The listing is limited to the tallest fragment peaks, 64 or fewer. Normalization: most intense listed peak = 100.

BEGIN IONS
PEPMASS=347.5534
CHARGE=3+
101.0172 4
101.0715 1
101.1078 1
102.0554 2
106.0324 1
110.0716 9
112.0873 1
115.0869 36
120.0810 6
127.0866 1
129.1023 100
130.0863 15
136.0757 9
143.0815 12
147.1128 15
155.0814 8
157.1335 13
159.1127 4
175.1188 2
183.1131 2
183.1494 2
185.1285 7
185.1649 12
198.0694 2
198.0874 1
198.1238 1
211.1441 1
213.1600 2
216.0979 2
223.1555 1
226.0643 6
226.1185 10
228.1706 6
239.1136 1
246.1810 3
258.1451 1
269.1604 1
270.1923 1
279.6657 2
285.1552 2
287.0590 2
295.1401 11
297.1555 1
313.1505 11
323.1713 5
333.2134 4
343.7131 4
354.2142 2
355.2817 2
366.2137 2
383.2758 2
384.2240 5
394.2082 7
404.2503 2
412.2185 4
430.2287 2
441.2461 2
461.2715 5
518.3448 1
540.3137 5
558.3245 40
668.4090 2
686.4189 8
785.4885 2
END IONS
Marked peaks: 147.1128 y1 +K | 246.1810 y2 +V | 333.2134 y3 +S | 404.2503 y4 +A | 461.2715 y5 +G | 558.3245 y6 +P | 279.6657 y6(2+) | 686.4189 y7 +K | 343.7131 y7(2+) | 785.4885 y8 +V | 143.0815 b2 +AA | 129.1023 y1-H2O | 130.0863 y1-NH3 | 540.3137 y6-H2O | 668.4090 y7-H2O | 115.0869 a2 | 228.1706 a3 | 198.0874 int(GAS-H2O) | 216.0979 int(GAS) | 226.1185 int(PGA) | 258.1451 int(ASV) | 313.1505 int(PGAS) | 354.2142 int(KPGA) | 412.2185 int(PGASV) | 101.1078 immonium K
Call: AALVKPGASVK
How sure: 0.99
Formula: C47H85N13O13 | Precursor mass error: -0.6 ppm | Share of listed intensity explained: 66% | Bond coverage: 9 of 10 | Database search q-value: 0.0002 | Neutral mass: 1039.638 Da

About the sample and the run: The sample material stems from Rattus norvegicus. Sample details: method: nanoLC-MS/MS, data-dependent acquisition, label-free. Proteolysis was carried out with trypsin.